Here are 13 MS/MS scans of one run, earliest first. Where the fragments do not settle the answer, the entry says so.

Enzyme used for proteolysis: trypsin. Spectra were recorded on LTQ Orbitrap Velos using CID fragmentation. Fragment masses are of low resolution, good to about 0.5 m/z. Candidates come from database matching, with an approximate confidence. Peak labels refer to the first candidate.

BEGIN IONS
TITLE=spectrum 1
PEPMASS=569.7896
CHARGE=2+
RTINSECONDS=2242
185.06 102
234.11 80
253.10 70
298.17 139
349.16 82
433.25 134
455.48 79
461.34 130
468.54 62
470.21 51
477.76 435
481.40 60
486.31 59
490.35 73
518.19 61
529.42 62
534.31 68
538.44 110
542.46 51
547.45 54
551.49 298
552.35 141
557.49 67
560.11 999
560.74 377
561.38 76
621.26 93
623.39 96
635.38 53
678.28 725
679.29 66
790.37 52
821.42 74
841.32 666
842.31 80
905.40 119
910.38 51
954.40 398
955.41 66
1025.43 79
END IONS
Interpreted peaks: y2 at 234.11 | y3 at 349.16 | y5 at 534.31 | y6 at 621.26 | y7 at 678.28 | y8 at 841.32 | y9 at 954.40 | y9^2 at 477.76 | y10 at 1025.43 | b2 at 185.06 | b3 at 298.17 | b4 at 461.34 | b5 at 518.19 | b8 at 790.37 | b9 at 905.40 | a4 at 433.25 | a5 at 490.35 | prec-18^2 at 560.74 | y7+i at 679.29 | y8+i at 842.31 | y9+i at 955.41
Peptide call: IALYGSNAN(+0.98)SK
P(correct): 95%
Mods: deamidation on N9
Error: -1.7 ppm
Share of listed intensity explained: 62%
Neutral mass: 1137.565 Da
Residues whose order the peaks leave open: N7-A8, S10-K11

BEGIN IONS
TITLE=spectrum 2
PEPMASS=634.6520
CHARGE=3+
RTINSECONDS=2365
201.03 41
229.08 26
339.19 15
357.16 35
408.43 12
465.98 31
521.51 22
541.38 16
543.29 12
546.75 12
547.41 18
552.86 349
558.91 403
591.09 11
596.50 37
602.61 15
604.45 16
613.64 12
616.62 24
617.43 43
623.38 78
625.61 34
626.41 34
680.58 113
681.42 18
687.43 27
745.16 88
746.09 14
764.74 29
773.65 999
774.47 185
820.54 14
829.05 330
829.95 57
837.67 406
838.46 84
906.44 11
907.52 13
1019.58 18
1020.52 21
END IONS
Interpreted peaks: y7 at 687.43 | y9^2 at 465.98 | y12^2 at 623.38 | y13^2 at 680.58 | y14^2 at 745.16 | y15^2 at 773.65 | y16^2 at 837.67 | y17^3 at 596.50 | b2 at 229.08 | b3 at 357.16 | b16^2 at 829.05 | y10-18^2 at 521.51 | a2 at 201.03 | y11^2 or y16^3 at 558.91
Peptide call: N(+0.98)LQGENEGEDKGAIVTVK
P(correct): 85%
Alternatives: NLQ(+0.98)GENEGEDKGAIVTVK, probability 10%
Same sequence; the site is what is uncertain.
Mods: deamidation on N1
Error: -1.9 ppm
Share of listed intensity explained: 71%
Neutral mass: 1900.934 Da
Residues whose order the peaks leave open: E7-E9, D10-K11, G12-T16, V17-K18

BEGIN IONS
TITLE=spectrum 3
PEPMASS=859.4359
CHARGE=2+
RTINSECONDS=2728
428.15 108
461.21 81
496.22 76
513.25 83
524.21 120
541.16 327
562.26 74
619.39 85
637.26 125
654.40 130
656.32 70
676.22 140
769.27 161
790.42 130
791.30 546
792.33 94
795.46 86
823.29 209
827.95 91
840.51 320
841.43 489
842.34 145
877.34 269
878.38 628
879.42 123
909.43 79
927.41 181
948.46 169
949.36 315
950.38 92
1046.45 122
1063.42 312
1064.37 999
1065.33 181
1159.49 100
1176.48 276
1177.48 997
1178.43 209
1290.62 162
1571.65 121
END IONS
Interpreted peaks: y5 at 461.21 | y6 at 562.26 | y7 at 676.22 | y8 at 791.30 | y9 at 878.38 | y10 at 949.36 | y11 at 1064.37 | y12 at 1177.48 | y13 at 1290.62 | b4 at 428.15 | b5 at 541.16 | b6 at 654.40 | b7 at 769.27 | b8 at 840.51 | b9 at 927.41 | b16 at 1571.65 | y11-18 at 1046.45 | y12-18 at 1159.49 | b5-17 at 524.21 | b6-17 at 637.26 | b8-17 at 823.29 | b9-18 at 909.43 | a5 at 513.25 | y8+i at 792.33 | y9+i at 879.42 | y10+i at 950.38 | y11+i at 1065.33 | y12+i at 1178.43
Peptide call: LANEIIDASN(+0.98)NTGSAVK
P(correct): 80%
Alternatives: LANEIIDASNN(+0.98)TGSAVK, probability 20%
Same sequence; the site is what is uncertain.
Neutral mass: 1716.857 Da

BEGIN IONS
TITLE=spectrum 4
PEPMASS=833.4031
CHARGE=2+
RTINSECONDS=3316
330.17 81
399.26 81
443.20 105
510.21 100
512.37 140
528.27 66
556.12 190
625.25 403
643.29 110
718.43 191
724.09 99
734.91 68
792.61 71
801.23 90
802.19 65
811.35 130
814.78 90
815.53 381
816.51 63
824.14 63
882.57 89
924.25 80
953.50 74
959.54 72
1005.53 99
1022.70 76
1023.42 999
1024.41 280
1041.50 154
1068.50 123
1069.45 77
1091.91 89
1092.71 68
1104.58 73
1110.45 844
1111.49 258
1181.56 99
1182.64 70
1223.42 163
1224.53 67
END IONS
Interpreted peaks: y4 at 510.21 | y5 at 625.25 | y7 at 811.35 | y9 at 1023.42 | y9^2 at 512.37 | y10 at 1110.45 | y11 at 1223.42 | b3 at 330.17 | b4 at 443.20 | b6 at 643.29 | b10 at 1041.50 | a5 at 528.27 | b5 or y10^2 at 556.12 | y9+i at 1024.41 | y10+i at 1111.49 | y11+i at 1224.53
Peptide call: ITDLLSPDSVN(+0.98)SM(+15.99)TR
P(correct): 98%
Mods: deamidation on N11 and oxidation on M13
Error: -0.6 ppm
Share of listed intensity explained: 63%
Neutral mass: 1664.792 Da
Residues whose order the peaks leave open: I1-D3, P7-D8, S9-V10, S12-R15

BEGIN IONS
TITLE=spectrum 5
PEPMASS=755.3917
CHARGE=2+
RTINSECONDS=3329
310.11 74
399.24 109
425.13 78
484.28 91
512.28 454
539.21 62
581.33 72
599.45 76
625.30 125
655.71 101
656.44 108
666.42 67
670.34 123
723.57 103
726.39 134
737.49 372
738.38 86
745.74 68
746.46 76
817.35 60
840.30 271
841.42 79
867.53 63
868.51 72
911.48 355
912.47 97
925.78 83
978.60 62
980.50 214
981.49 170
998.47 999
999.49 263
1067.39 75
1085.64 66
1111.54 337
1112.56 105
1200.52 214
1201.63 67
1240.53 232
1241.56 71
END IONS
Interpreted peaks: y2 at 310.11 | y3 at 425.13 | y5 at 625.30 | y6 at 726.39 | y7 at 840.30 | y8 at 911.48 | y9 at 998.47 | y10 at 1111.54 | y11 at 1240.53 | b4 at 399.24 | b6 at 599.45 | b7 at 670.34 | b11 at 1085.64 | b12 at 1200.52 | b6-18 at 581.33 | b9-18 at 867.53 | b9-17 at 868.51 | a5 at 484.28 | b5 or y4 at 512.28 | b10-18 or y9-18 at 980.50 | prec-18^2 at 746.46 | y7+i at 841.42 | y8+i at 912.47 | y9+i at 999.49 | y10+i at 1112.56 | b12+i at 1201.63 | y11+i at 1241.56
Peptide call: LGVELSANTLSDKY
P(correct): 99%
Mods: none
Error: -2.2 ppm
Share of listed intensity explained: 78%
Neutral mass: 1508.769 Da
Residues whose order the peaks leave open: L1-V3, L10-S11, K13-Y14

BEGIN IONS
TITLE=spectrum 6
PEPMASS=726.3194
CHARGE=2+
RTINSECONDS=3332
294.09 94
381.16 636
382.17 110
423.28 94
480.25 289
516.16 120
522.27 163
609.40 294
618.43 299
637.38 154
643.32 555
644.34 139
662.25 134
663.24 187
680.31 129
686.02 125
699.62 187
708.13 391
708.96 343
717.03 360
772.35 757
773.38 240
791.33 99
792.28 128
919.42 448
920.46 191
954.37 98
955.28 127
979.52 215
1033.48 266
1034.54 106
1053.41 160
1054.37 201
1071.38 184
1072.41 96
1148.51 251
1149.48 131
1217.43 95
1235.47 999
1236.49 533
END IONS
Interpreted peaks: y2 at 294.09 | y3 at 381.16 | y4 at 480.25 | y5 at 643.32 | y6 at 772.35 | y7 at 919.42 | y8 at 1033.48 | y9 at 1148.51 | y10 at 1235.47 | y10^2 at 618.43 | b6 at 680.31 | b9 at 1071.38 | y10-18^2 at 609.40 | b5-17 at 516.16 | b6-18 at 662.25 | b6-17 at 663.24 | b7-18 at 791.33 | b7-17 at 792.28 | b8-18 at 954.37 | b8-17 at 955.28 | b9-18 at 1053.41 | b9-17 at 1054.37 | prec-18^2 at 717.03 | y3+i at 382.17 | y5+i at 644.34 | y6+i at 773.38 | y7+i at 920.46 | y8+i at 1034.54 | b9+i at 1072.41 | y9+i at 1149.48 | y10+i at 1236.49
Peptide call: SQ(+0.98)SDNFEYVSFK
P(correct): 90%
Alternatives: SQSDN(+0.98)FEYVSFK, probability 5%
Same sequence; the site is what is uncertain.
Mods: deamidation on Q2
Error: -0.7 ppm
Share of listed intensity explained: 83%
Neutral mass: 1450.624 Da
Residues whose order the peaks leave open: S1-Q2, F11-K12

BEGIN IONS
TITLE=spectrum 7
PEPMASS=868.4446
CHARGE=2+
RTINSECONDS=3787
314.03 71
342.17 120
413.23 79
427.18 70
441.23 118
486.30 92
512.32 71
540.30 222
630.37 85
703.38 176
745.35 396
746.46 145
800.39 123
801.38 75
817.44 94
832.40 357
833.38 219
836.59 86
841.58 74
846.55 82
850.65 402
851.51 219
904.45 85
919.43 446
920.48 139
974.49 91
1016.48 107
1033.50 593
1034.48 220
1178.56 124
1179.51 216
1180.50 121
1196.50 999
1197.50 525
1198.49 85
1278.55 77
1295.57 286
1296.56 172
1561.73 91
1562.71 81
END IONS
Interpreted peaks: y5 at 630.37 | y6 at 745.35 | y7 at 832.40 | y8 at 919.43 | y9 at 1033.50 | y10 at 1196.50 | y11 at 1295.57 | b3 at 342.17 | b4 at 441.23 | b5 at 540.30 | b6 at 703.38 | b7 at 817.44 | b8 at 904.45 | b14 at 1561.73 | y9-17 at 1016.48 | y10-18 at 1178.56 | y10-17 at 1179.51 | y11-17 at 1278.55 | b7-17 at 800.39 | b9-17 at 974.49 | a3 at 314.03 | a4 at 413.23 | a5 at 512.32 | y6+i at 746.46 | b7-17+i at 801.38 | y7+i at 833.38 | y8+i at 920.48 | y9+i at 1034.48 | y10-17+i at 1180.50 | y10+i at 1197.50 | y11+i at 1296.56 | b14+i at 1562.71
Peptide call: LLDVVYNSSN(+0.98)NELVR
P(correct): 80%
Alternatives: LLDVVYNSSNN(+0.98)ELVR, probability 15%
Same sequence; the site is what is uncertain.
Neutral mass: 1734.875 Da

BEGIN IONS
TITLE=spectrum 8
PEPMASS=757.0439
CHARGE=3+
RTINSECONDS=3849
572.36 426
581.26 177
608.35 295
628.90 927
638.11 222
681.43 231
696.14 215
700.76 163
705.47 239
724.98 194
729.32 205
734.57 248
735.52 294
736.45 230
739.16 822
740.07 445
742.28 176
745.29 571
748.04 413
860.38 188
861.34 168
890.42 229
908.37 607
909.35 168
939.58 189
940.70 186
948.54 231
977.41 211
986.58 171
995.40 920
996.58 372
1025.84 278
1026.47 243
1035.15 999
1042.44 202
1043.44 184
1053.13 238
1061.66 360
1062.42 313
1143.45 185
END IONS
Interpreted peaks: y5 at 608.35 | y8 at 908.37 | y9 at 995.40 | y13^2 at 705.47 | y20^2 at 1035.15 | b9 at 860.38 | b12^2 at 581.26 | b13^2 at 638.11 | b14^2 at 681.43 | b15^2 at 739.16 | b19^2 at 948.54 | y8-18 at 890.42 | y9-18 at 977.41 | b11-18 at 1042.44 | b12-18^2 at 572.36 | b13-18^2 at 628.90 | b19-18^2 at 939.58 | b21-18^2 at 1053.13 | y8+i at 909.35 | y9+i at 996.58
Peptide call: TVSEATDGVTVTLSN(+0.98)GQSFNIK
P(correct): 85%
Alternatives: something unlisted, probability 15%
Mods: deamidation on N15
Error: -1.0 ppm
Share of listed intensity explained: 60%
Neutral mass: 2268.110 Da
Residues whose order the peaks leave open: T1-V2, S3-V9, T10-T12, G16-Q17, S18-F19, N20-K22

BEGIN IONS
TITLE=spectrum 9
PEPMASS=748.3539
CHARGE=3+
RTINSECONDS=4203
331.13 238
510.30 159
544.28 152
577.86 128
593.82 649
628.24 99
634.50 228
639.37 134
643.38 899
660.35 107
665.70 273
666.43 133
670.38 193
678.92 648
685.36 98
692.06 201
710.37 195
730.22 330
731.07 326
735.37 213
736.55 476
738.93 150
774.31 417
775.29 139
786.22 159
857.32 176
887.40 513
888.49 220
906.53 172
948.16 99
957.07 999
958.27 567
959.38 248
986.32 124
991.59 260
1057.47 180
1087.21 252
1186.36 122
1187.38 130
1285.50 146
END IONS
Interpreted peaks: y3 at 331.13 | y6 at 660.35 | y7 at 774.31 | y8 at 887.40 | y10 at 1057.47 | y12 at 1285.50 | y12^2 at 643.38 | y18^2 at 991.59 | y7+i at 775.29 | y8+i at 888.49
Peptide call: Q(+0.98)MFEAEGYEVVAINDLTSPK via the M+1 peak
P(correct): 50%
Alternatives: Q(+0.98)MFEAEGYEVVAIN(+0.98)DLTSPK, probability 10%; something unlisted, probability 40%
Either deamidation, or the instrument picked a heavier isotope.
Neutral mass: 2242.040 Da (M+1 peak)

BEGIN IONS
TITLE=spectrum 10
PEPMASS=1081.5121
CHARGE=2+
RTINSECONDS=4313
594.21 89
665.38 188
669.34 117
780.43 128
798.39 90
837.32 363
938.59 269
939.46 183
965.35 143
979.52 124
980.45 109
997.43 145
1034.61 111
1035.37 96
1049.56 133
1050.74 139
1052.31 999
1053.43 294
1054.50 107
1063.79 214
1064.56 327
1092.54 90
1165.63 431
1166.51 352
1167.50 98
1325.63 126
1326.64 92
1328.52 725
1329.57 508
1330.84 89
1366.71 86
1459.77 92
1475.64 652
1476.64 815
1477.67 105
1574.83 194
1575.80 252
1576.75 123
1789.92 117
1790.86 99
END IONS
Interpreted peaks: y5 at 594.21 | y6 at 665.38 | y7 at 780.43 | y8 at 837.32 | y9 at 938.59 | y10 at 1052.31 | y11 at 1165.63 | y12 at 1328.52 | y13 at 1475.64 | y14 at 1574.83 | y16 at 1789.92 | b9 at 997.43 | b12 at 1325.63 | b7-18 at 669.34 | b9-18 at 979.52 | b10-18 at 1092.54 | y9+i at 939.46 | y10+i at 1053.43 | y11+i at 1166.51 | b12+i at 1326.64 | y12+i at 1329.57 | y16+i at 1790.86
Peptide call: TN(+0.98)GVSQVFYLNTGDASNFAR
P(correct): 85%
Alternatives: TNGVSQ(+0.98)VFYLNTGDASNFAR, probability 10%
Same sequence; the site is what is uncertain.
Mods: deamidation on N2
Error: +0.9 ppm
Share of listed intensity explained: 67%
Neutral mass: 2161.010 Da
Residues whose order the peaks leave open: T1-V4, S5-Q6, S16-R20

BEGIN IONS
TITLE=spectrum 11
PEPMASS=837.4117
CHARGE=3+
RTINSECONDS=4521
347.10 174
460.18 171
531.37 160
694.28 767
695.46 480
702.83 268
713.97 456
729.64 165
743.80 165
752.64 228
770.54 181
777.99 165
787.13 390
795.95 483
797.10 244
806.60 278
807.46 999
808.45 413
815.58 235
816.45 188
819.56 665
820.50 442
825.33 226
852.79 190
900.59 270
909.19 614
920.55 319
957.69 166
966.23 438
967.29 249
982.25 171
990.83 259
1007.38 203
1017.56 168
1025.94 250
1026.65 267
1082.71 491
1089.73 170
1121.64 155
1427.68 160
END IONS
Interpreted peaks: y3 at 347.10 | y4 at 460.18 | y5 at 531.37 | y6 at 694.28 | y7 at 807.46 | y8 at 920.55 | y10 at 1121.64 | y17^2 at 966.23 | y19^2 at 1089.73 | b13^2 at 752.64 | b14^2 at 795.95 | b15^2 at 852.79 | b16^2 at 909.19 | b17^2 at 990.83 | b18^2 at 1025.94 | b19^2 at 1082.71 | y17-18^2 at 957.69 | b14-18^2 at 787.13 | b13-17^2 or b13-18^2 at 743.80 | y7+i at 808.45
Peptide call: NAM(+15.99)FVPHYN(+0.98)LNANSIIYALN(+0.98)GR
P(correct): 40%
Alternatives: NAM(+15.99)FVPHYNLN(+0.98)ANSIIYALN(+0.98)GR, probability 30%; N(+0.98)AM(+15.99)FVPHYNLNANSIIYALN(+0.98)GR, probability 15%; something unlisted, probability 15%
Same sequence; the site is what is uncertain.
Neutral mass: 2509.213 Da

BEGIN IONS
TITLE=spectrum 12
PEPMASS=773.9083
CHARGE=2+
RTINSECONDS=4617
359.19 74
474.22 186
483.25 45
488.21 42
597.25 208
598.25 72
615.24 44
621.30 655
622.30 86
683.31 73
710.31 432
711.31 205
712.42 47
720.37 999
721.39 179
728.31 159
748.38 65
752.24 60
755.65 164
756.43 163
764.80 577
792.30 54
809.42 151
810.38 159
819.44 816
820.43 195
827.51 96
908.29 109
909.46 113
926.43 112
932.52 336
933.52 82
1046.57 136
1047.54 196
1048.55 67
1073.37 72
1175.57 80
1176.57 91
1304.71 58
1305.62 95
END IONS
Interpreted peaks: y3 at 359.19 | y4 at 474.22 | y5 at 621.30 | y6 at 720.37 | y7 at 819.44 | y8 at 932.52 | y9 at 1046.57 | y10 at 1175.57 | y11 at 1304.71 | b5 at 615.24 | b6 at 728.31 | b7 at 827.51 | b8 at 926.43 | b4-18 at 483.25 | b5-18 at 597.25 | b6-18 at 710.31 | b7-18 at 809.42 | b7-17 at 810.38 | b8-17 at 909.46 | prec-18^2 at 764.80 | y5+i at 622.30 | y6+i at 721.39 | y7+i at 820.43 | y8+i at 933.52
Peptide call: Q(+0.98)LEENLVVFDLAR
P(correct): 75%
Alternatives: QLEEN(+0.98)LVVFDLAR, probability 25%
Same sequence; the site is what is uncertain.
Neutral mass: 1545.802 Da

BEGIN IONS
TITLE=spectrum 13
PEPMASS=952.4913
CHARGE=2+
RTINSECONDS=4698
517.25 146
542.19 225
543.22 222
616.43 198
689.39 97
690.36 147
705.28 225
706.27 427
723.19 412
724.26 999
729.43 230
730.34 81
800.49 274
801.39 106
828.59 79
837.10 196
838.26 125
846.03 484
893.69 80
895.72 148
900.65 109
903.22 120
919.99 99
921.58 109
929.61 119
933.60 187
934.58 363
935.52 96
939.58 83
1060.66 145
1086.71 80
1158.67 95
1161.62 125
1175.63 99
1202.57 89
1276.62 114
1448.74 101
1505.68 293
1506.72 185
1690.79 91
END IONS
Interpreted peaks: y5 at 517.25 | y6 at 616.43 | y7 at 729.43 | y8 at 800.49 | y10 at 1060.66 | y11 at 1161.62 | y12 at 1276.62 | y14 at 1448.74 | y15 at 1505.68 | y17 at 1690.79 | y17^2 at 846.03 | y18^2 at 895.72 | b12 at 1175.63 | y17-18^2 at 837.10 | y7+i at 730.34 | y8+i at 801.39 | y15+i at 1506.72
Peptide call: NVGQGGDDTLFALVN(+0.98)GVVK
P(correct): 90%
Mods: deamidation on N15
Error: -0.3 ppm
Share of listed intensity explained: 40%
Neutral mass: 1902.968 Da
Residues whose order the peaks leave open: G3-Q4, G6-D7, L10-F11, N15-K19